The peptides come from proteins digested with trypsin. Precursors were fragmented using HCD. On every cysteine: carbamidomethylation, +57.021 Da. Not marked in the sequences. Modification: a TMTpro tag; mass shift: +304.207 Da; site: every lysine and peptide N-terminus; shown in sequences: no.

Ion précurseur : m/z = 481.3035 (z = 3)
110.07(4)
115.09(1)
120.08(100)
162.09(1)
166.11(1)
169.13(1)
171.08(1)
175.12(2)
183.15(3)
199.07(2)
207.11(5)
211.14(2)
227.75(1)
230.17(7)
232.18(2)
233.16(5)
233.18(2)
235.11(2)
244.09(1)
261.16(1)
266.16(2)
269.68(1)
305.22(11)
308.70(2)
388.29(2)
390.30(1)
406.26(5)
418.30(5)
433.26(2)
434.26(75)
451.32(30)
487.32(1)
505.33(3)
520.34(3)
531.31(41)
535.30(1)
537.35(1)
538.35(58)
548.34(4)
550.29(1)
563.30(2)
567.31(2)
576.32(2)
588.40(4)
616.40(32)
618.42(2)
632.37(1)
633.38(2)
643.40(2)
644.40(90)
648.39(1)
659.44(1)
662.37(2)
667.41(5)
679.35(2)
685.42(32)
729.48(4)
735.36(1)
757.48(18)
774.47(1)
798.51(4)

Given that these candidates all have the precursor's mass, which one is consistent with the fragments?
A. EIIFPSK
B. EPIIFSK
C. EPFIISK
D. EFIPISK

B = EPIIFSK. Ion types: b and y; matched: 4 for A, 9 for B, 5 for C and 4 for D.

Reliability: 0.99
Peak identities: 120.08 immonium F, 644.40 b3+, 434.26 b1+, 538.35 y2+, 531.31 b2+, 616.40 a3+, 685.42 y3+, 451.32 y1+, 757.48 b4+, 305.22 cleaved tag, 667.41 y3-H2O+, 207.11 internal FS-CO, 233.16 internal IF-CO, 406.26 a1+, 729.48 a4+, 798.51 y4+, 183.15 internal PI-CO, 520.34 y2-H2O+, 235.11 internal FS, 211.14 internal PI, 261.16 internal IF, 269.68 y2++